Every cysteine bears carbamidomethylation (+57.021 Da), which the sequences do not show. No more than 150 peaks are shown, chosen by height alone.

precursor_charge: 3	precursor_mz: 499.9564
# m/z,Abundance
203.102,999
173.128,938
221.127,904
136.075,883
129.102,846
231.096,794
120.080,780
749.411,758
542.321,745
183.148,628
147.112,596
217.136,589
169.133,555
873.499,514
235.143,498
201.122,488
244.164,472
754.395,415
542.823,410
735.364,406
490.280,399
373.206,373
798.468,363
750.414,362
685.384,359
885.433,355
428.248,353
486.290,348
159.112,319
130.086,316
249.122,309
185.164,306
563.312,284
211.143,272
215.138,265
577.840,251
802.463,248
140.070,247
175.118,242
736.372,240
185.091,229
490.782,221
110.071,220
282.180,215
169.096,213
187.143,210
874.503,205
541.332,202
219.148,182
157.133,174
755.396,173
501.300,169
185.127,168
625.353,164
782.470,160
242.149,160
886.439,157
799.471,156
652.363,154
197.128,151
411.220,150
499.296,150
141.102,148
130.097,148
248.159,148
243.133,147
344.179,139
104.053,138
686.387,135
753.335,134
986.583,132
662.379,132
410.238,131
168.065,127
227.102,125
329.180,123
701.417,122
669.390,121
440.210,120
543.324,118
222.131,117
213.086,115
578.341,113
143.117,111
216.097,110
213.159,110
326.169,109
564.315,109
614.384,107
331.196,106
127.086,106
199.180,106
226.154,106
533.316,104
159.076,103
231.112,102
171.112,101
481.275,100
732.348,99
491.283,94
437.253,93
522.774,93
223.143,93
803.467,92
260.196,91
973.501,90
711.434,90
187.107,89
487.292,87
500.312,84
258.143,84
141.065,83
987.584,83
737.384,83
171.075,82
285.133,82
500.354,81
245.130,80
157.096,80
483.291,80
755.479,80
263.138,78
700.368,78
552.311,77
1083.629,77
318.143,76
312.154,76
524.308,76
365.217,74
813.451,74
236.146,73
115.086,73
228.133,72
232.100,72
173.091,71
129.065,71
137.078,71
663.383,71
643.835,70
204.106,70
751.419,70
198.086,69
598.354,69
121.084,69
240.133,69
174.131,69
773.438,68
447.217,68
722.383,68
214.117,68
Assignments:
147.11	y1
373.21	y3
187.11	y3 2+
486.29	y4
614.38	y5
701.42	y6
802.46	y7
873.50	y8
437.25	y8 2+
986.58	y9
1083.63	y10
542.32	y10 2+
577.84	y11 2+
231.10	b2
344.18	b3
625.35	b6
129.10	y1-H2O
130.09	y1-NH3
258.14	y2-H2O
428.25	y8-H2O 2+
533.32	y10-H2O 2+
213.09	b2-H2O
326.17	b3-H2O
203.10	a2
282.18	internal IAP
411.22	internal EIAP
598.35	internal PIATSK
204.11	a2 13C
232.10	b2 13C
487.29	y4 13C
542.82	y10 2+ 13C
543.32	y10 2+ 13C2
578.34	y11 2+ 13C
803.47	y7 13C
874.50	y8 13C
987.58	y9 13C
Peptide: TEIAPIATSKLPEK, probability 0.99
PTMs: none
Calculated monoisotopic mass: 1496.8450 Da
Intensity explained: 30%
Organism: Sparus aurata
Order not fixed by the main ion series: T1-E2, P12-E13

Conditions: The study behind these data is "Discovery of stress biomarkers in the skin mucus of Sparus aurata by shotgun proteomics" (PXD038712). The origin of the sample is Sparus aurata. Sample conditions: material: skin mucus; treatment: hypoxia. Peptides were generated by digestion with trypsin. The experiment used Q Exactive as its mass spectrometer.